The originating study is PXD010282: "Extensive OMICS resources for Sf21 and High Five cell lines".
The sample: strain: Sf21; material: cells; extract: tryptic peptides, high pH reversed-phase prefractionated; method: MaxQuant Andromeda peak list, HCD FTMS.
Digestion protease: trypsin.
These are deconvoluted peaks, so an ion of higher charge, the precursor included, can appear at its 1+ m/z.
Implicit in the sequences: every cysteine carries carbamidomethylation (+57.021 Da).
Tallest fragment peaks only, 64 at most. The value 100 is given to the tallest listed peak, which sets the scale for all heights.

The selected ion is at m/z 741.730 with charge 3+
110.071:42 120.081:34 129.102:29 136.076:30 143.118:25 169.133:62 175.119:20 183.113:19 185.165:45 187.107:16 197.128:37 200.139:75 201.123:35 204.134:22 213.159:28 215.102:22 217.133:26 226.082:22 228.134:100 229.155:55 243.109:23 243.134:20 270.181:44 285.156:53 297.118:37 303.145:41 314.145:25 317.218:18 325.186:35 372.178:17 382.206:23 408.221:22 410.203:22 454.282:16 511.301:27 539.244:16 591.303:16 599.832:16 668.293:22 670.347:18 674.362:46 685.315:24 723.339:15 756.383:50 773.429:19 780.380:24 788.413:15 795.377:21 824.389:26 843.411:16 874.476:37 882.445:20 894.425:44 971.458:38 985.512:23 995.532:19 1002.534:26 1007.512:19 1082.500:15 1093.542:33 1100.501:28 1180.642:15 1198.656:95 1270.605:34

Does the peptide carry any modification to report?
Nope.

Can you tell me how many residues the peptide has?
A total of 20 residues.

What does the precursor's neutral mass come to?
It comes to 2222.168 Da, via (m/z − 1.00728) × 3.

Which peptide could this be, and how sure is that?
QNALEELNIPVQTVYGHLGK
Probability correct: 99%
Lower-ranked matches: none

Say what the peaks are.
  1198.656 y(11)
  674.362 y(6)
  894.425 b(8)-H2O
  110.071 immonium H
  874.476 y(8)
  297.118 b(3)-NH3
  325.186 internal NIP
  136.076 immonium Y
  129.102 y(1)-H2O
  511.301 y(5)
  1002.534 y(9)
  314.145 b(3)
  685.315 b(6)
  243.109 b(2)
  985.512 y(9)-NH3
  410.203 b(4)-NH3
  226.082 b(2)-NH3
  668.293 b(6)-NH3
  204.134 y(2)
  773.429 y(7)
  1007.512 b(9)-H2O
  317.218 y(3)
  372.178 internal LEE
  187.107 y(2)-NH3
  599.832 y(11)(2+)
  539.244 b(5)-NH3
  1180.642 y(11)-H2O